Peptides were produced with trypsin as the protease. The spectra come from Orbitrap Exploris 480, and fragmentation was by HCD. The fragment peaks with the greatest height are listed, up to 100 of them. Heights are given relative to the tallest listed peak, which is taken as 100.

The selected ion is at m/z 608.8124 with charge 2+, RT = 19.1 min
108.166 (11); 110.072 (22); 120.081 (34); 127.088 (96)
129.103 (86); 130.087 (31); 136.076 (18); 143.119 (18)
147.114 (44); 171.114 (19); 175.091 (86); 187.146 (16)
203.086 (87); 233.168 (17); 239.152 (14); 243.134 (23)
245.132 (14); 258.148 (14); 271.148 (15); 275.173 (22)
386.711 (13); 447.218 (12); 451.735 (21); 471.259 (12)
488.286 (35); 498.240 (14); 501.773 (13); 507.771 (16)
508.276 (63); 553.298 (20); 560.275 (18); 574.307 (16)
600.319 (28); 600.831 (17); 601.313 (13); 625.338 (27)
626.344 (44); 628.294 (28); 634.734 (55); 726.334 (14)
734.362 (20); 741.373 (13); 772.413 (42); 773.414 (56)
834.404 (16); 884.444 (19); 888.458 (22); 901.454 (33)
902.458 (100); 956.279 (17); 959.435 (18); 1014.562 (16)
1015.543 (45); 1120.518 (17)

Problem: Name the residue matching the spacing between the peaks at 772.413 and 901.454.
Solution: Between the peaks lies a gap of 129.041, matching glutamate (E), for which the residue mass is 129.043.

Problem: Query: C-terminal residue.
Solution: Lysine, i.e. K.

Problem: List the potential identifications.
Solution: AMIEFHNVQK
Confidence: 99%
Other possibilities: -

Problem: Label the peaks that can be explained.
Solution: b2 = 203.086, a2 = 175.091, y1-H2O = 129.103, y1 = 147.114, y6 = 772.413, y4 = 488.286, Imm-F = 120.081, y7 = 901.454, y1-NH3 = 130.087, y5 = 625.338, Imm-H = 110.072, y2 = 275.173, y7-NH3 = 884.444, y8 2+ = 507.771, y2-NH3 = 258.148, y6 2+ = 386.711, y4-NH3 = 471.259